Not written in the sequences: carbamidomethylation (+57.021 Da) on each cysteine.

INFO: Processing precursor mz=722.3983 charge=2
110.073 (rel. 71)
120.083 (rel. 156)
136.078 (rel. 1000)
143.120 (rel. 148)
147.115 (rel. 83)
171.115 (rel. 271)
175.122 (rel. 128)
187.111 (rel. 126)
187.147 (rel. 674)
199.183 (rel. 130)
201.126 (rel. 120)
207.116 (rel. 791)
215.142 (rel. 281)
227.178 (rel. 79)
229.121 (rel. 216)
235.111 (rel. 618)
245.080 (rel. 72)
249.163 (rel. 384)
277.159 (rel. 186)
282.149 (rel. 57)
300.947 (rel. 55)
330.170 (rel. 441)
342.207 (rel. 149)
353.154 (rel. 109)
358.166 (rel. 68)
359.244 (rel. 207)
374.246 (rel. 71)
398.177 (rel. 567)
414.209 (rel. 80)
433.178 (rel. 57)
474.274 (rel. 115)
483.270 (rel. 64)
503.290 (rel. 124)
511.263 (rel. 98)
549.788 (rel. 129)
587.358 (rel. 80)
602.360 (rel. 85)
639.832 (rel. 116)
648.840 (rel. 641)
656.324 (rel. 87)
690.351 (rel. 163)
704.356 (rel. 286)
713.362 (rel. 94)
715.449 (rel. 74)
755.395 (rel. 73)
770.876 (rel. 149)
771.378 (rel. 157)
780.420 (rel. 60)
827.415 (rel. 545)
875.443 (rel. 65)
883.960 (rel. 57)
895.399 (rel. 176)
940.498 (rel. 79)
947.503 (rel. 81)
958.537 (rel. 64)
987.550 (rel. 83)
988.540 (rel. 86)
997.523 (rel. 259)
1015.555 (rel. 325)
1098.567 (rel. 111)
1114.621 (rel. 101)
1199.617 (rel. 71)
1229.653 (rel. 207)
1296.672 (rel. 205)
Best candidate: TLDVGDQLVENLK [99%]
PTMs: none
Elemental formula: C62H106N16O23
Calculated monoisotopic mass: 1442.7617 Da
Share of listed intensity explained: 21%
Bonds covered: 9 of 12
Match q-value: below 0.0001
Precursor neutral mass: 1442.782 Da
Order not shown by the fragments: T1-L2, D6-Q7, N11-L12
Peak assignments: y1 147.115; y3 374.246; y4 503.290; y5 602.360; y6 715.449; y8 958.537; y9 1015.555; y10 1114.621; y11 1229.653; b2 215.142; b3 330.170; a2 187.147; int LVE 342.207

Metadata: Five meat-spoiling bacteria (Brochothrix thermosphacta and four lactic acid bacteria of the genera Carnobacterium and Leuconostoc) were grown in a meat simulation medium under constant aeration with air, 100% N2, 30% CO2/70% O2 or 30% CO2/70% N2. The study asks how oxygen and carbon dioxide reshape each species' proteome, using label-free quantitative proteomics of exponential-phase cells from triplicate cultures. Sample conditions: material: bacterial cells; medium: meat simulation medium; time: exponential growth phase. Enzyme: trypsin. How were the spectra acquired? On Q Exactive HF-X, using HCD.